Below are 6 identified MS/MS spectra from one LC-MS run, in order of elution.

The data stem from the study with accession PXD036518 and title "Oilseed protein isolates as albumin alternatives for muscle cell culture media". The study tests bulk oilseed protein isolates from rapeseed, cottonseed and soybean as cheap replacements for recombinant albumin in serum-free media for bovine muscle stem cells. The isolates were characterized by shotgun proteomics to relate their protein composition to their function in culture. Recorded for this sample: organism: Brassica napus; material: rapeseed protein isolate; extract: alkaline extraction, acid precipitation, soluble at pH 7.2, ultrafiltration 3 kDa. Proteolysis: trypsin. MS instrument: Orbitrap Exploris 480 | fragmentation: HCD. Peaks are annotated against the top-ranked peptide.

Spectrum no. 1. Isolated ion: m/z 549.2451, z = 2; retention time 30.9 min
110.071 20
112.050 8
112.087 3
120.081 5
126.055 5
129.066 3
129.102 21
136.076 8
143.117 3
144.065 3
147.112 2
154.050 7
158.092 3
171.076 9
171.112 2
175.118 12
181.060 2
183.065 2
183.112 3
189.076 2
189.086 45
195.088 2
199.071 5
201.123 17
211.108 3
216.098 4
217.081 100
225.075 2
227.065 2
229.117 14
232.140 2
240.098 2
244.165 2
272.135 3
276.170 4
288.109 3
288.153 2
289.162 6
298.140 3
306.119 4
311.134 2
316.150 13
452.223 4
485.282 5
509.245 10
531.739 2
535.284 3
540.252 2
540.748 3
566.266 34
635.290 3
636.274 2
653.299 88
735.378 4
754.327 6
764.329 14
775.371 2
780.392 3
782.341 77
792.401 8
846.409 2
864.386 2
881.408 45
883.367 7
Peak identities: 175.118 = y1 | 232.140 = y2 | 289.162 = y3 | 452.223 = y4 | 509.245 = y5 | 566.266 = y6 | 653.299 = y7 | 782.341 = y8 | 881.408 = y9 | 217.081 = b2 | 316.150 = b3 | 158.092 = y1-NH3 | 272.135 = y3-NH3 | 635.290 = y7-H2O | 636.274 = y7-NH3 | 764.329 = y8-H2O | 864.386 = y9-NH3 | 199.071 = b2-H2O | 298.140 = b3-H2O | 189.086 = a2 | 288.153 = a3 | 201.123 = int. EV-CO | 211.108 = int. EV-H2O | 229.117 = int. EV | 112.087 = imm R-NH3 | 136.076 = imm Y
Ranking:
  SEVESGGYGGR (prob. 0.99)
Intensity explained: 75%

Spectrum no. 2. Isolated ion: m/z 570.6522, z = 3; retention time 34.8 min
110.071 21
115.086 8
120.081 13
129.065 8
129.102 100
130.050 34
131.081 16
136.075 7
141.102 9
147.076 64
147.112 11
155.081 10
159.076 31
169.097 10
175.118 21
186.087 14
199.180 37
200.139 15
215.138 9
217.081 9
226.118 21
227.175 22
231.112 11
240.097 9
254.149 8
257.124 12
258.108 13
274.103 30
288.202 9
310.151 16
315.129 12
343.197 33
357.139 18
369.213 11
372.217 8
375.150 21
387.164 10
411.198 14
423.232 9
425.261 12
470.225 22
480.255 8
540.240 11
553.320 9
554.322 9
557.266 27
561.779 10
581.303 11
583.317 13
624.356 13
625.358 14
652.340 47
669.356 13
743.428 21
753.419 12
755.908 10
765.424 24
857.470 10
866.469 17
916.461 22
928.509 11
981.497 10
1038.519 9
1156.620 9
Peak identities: 147.112 = y1 | 743.428 = y6 | 372.217 = y6++ | 857.470 = y7 | 928.509 = y8 | 1156.620 = y10 | 755.908 = y14++ | 200.139 = b2 | 669.356 = b7 | 129.102 = y1-H2O
Ranking:
  AKPASVDIANPEELKK (prob. 0.90)
Intensity explained: 19%

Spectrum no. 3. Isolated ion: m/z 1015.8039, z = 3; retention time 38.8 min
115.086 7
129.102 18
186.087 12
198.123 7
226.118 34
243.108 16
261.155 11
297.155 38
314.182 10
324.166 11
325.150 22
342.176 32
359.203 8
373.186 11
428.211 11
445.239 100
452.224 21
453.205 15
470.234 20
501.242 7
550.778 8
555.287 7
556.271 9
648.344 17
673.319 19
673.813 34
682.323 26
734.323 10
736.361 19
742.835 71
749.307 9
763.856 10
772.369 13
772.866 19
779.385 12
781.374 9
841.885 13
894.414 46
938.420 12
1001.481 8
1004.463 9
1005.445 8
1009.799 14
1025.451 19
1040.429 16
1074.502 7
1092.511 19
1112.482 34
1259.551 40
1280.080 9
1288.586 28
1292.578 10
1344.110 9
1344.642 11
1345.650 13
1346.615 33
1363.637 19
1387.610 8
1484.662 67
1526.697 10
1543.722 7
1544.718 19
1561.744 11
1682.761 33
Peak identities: 261.155 = y2 | 445.239 = y4 | 736.361 = y6 | 938.420 = y8 | 1025.451 = y9 | 1112.482 = y10 | 1259.551 = y11 | 1387.610 = y12 | 1484.662 = y13 | 742.835 = y13++ | 1682.761 = y15 | 841.885 = y15++ | 1288.586 = y23++ | 186.087 = b2 | 243.108 = b3 | 342.176 = b4 | 470.234 = b5 | 1363.637 = b13 | 682.323 = b13++ | 1561.744 = b15 | 781.374 = b15++ | 129.102 = y1-H2O | 428.211 = y4-NH3 | 555.287 = y5-H2O | 556.271 = y5-NH3 | 734.323 = y13-NH3++ | 1005.445 = y18-H2O++ | 1280.080 = y23-NH3++ | 1344.110 = y24-NH3++ | 324.166 = b4-H2O | 325.150 = b4-NH3 | 452.224 = b5-H2O | 453.205 = b5-NH3 | 1001.481 = b10-NH3 | 501.242 = b10-NH3++ | 550.778 = b11-NH3++ | 1346.615 = b13-NH3 | 673.319 = b13-H2O++ | 673.813 = b13-NH3++ | 1543.722 = b15-H2O | 1544.718 = b15-NH3 | 772.369 = b15-H2O++ | 772.866 = b15-NH3++ | 1292.578 = b24-NH3++ | 314.182 = a4 | 1009.799 = precursor-H2O+++ | 198.123 = int. QP-CO | 226.118 = int. QP | 373.186 = int. PQF | 648.344 = int. PGKEHV
Ranking:
  QGGVQPGKEHVMDPTPQFSSSDYQPSNK (prob. 0.99)
Intensity explained: 83%

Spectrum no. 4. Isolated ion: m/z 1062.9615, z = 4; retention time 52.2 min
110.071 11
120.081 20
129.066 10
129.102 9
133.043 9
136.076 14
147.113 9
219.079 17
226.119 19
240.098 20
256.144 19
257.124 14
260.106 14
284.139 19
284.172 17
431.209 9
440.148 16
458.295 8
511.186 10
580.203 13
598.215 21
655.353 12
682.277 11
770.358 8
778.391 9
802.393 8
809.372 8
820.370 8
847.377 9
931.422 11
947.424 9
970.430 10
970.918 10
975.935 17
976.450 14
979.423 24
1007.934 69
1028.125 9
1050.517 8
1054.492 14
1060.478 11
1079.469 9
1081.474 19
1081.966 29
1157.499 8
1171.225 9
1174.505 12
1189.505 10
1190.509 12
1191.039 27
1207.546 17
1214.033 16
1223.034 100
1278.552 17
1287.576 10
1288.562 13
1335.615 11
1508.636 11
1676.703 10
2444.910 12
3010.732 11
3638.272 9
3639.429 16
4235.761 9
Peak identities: 147.113 = y1 | 284.172 = y2 | 655.353 = y6 | 802.393 = y7 | 931.422 = y8 | 1060.478 = y9 | 1189.505 = y10 | 1288.562 = y11 | 979.423 = y17++ | 1007.934 = y18++ | 1081.474 = y19++ | 1174.505 = y20++ | 1223.034 = y21++ | 440.148 = b3 | 511.186 = b4 | 598.215 = b5 | 1676.703 = b14 | 129.102 = y1-H2O | 947.424 = y17-CH4SO++ | 970.430 = y17-H2O++ | 970.918 = y17-NH3++ | 975.935 = y18-CH4SO++ | 1191.039 = y21-CH4SO++ | 1214.033 = y21-H2O++ | 1278.552 = y22-NH3++ | 580.203 = b5-H2O | 219.079 = int. M(+15.99)A | 226.119 = int. QP | 256.144 = int. PW-CO | 257.124 = int. QQ | 284.139 = int. PW | 431.209 = int. PWF | 110.071 = imm H | 120.081 = imm F | 136.076 = imm Y | 1190.509 = y10 13C
Ranking:
  YEM(+15.99)ASPYTFQGEQQQPWFGPGQEEEVEEEM(+15.99)SGQVHK (prob. 0.90)
Intensity explained: 67%

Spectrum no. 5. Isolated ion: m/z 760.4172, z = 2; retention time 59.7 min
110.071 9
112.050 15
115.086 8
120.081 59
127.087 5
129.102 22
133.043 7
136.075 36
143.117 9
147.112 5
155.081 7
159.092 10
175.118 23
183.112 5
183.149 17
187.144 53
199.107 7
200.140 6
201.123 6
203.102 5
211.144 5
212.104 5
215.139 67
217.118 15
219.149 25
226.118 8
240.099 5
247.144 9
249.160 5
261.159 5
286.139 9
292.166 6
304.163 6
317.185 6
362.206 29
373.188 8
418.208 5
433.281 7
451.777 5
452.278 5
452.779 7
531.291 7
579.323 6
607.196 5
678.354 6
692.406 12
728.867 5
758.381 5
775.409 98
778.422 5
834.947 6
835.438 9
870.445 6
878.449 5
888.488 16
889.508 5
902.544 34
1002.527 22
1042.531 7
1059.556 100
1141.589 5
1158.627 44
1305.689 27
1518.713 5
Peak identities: 175.118 = y1 | 304.163 = y2 | 531.291 = y4 | 678.354 = y5 | 775.409 = y6 | 888.488 = y7 | 1002.527 = y8 | 1059.556 = y9 | 1158.627 = y10 | 1305.689 = y11 | 215.139 = b2 | 362.206 = b3 | 758.381 = y6-NH3 | 1042.531 = y9-NH3 | 1141.589 = y10-NH3 | 187.144 = a2 | 183.149 = int. LP-CO | 211.144 = int. LP | 219.149 = int. FV-CO | 247.144 = int. FV | 261.159 = int. LF | 373.188 = int. PFQ | 418.208 = int. FVGN | 120.081 = imm F
Ranking:
  TLFVGNLPFQVER (prob. 0.99)
Intensity explained: 65%

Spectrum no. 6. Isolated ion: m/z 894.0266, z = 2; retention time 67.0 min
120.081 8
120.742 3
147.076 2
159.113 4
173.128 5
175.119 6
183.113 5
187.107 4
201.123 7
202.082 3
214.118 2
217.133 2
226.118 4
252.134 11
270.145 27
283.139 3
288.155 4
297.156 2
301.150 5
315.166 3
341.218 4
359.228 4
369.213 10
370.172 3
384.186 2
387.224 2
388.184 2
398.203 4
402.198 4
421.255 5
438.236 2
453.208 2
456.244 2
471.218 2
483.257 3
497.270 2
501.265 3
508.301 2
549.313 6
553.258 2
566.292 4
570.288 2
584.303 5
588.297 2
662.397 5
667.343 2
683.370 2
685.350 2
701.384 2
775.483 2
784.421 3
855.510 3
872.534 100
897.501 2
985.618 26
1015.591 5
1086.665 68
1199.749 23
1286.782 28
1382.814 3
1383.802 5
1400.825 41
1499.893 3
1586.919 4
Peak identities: 175.119 = y1 | 421.255 = y3 | 549.313 = y4 | 662.397 = y5 | 775.483 = y6 | 872.534 = y7 | 985.618 = y8 | 1086.665 = y9 | 1199.749 = y10 | 1286.782 = y11 | 1400.825 = y12 | 1499.893 = y13 | 1586.919 = y14 | 201.123 = b2 | 288.155 = b3 | 387.224 = b4 | 501.265 = b5 | 588.297 = b6 | 701.384 = b7 | 855.510 = y7-NH3 | 1382.814 = y12-H2O | 1383.802 = y12-NH3 | 183.113 = b2-H2O | 270.145 = b3-H2O | 369.213 = b4-H2O | 483.257 = b5-H2O | 570.288 = b6-H2O | 683.370 = b7-H2O | 784.421 = b8-H2O | 897.501 = b9-H2O | 173.128 = a2 | 359.228 = a4 | 159.113 = int. SV-CO | 187.107 = int. SV | 202.082 = int. NS | 214.118 = int. VN | 283.139 = int. SVN-H2O | 297.156 = int. NSL-H2O | 301.150 = int. SVN | 315.166 = int. NSL | 388.184 = int. SVNS | 402.198 = int. TSVN | 120.081 = imm F
Ranking:
  VTSVNSLTLPILQFVR (prob. 0.99)
Intensity explained: 87%